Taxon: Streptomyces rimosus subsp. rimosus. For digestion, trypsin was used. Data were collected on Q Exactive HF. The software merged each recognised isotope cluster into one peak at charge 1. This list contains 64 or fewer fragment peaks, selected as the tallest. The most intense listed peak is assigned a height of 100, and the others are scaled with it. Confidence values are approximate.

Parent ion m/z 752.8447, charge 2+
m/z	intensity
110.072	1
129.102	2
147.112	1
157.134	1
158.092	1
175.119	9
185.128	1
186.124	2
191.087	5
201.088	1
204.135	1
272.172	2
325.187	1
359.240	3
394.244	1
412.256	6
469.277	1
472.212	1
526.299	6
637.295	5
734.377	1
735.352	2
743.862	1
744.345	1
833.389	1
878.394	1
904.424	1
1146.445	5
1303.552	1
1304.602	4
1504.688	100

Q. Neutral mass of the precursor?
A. Take the m/z, subtract 1.00728, multiply what remains by 2, and you get 1503.675 Da.

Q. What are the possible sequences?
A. AERDEAAC[Carbamidomethyl]QDALR
Confidence: near certain

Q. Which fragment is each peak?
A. 158.092 = y1-17; 175.119 = y1; 201.088 = b2; 359.240 = y3; 472.212 = b4; 744.345 = precursor-17^2; 833.389 = y7; 904.424 = y8; 1146.445 = b10; 1304.602 = y11; 1504.688 = precursor

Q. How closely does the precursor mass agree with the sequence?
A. The m/z calculates to 752.8441, so the error is +0.8 ppm.